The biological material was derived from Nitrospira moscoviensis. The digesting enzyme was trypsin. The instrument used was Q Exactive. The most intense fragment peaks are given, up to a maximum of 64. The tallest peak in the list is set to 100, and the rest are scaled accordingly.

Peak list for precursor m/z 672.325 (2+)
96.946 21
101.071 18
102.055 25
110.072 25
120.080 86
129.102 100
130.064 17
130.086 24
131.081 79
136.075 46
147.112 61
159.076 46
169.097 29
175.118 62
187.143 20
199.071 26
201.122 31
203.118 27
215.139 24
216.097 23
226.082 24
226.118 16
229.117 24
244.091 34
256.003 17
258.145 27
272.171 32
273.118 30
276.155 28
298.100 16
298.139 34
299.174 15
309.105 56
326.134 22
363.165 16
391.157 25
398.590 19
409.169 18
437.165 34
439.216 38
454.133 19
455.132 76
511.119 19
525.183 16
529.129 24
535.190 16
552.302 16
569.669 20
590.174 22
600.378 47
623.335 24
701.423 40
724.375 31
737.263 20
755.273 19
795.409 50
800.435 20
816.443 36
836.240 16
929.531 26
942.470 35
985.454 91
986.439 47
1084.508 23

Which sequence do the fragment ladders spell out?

The precursor appears at m/z 672.325 with charge 2+; its neutral mass is 1342.635 Da.

y ladder, read from the C-terminal end, beginning with water plus a proton (19.018):
y1 147.112: +128.094 = K
y2 276.155: +129.043 = E
y3 439.216: +163.061 = Y
y4 552.302: +113.086 = L/I
y5 623.335: +71.033 = A
y6 724.375: +101.040 = T
y7 795.409: +71.034 = A
From the end of the y ladder to the whole peptide (MH+): 548.23 = a gap, not read here

Series: b; read from: N-terminus; start: a proton (1.007):
b2 159.076: +158.069 = a gap consistent with A + S, or G + T
b3 273.118: +114.042 = N

b 273.118 plus y 795.409 differs from the neutral mass plus two protons by 276.12 = a gap consistent with E + F

What the steps support is <158.069>N<276.12>ATALYEK; they leave the rest open. L stands for leucine or isoleucine, which have the same mass.

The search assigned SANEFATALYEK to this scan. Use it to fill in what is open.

Gap 158.069 -> SA (158.069)
Gap 276.12 -> EF (276.111)
Calculated mass 1342.640 Da; observed 1342.635 Da.

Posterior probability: 0.99
Ion assignments:
147.112: y1
276.155: y2
439.216: y3
552.302: y4
623.335: y5
724.375: y6
795.409: y7
159.076: b2
273.118: b3
129.102: y1-H2O
130.086: y1-NH3
258.145: y2-H2O
131.081: a2
391.157: internal-NEF
102.055: imm E
120.080: imm F
136.075: imm Y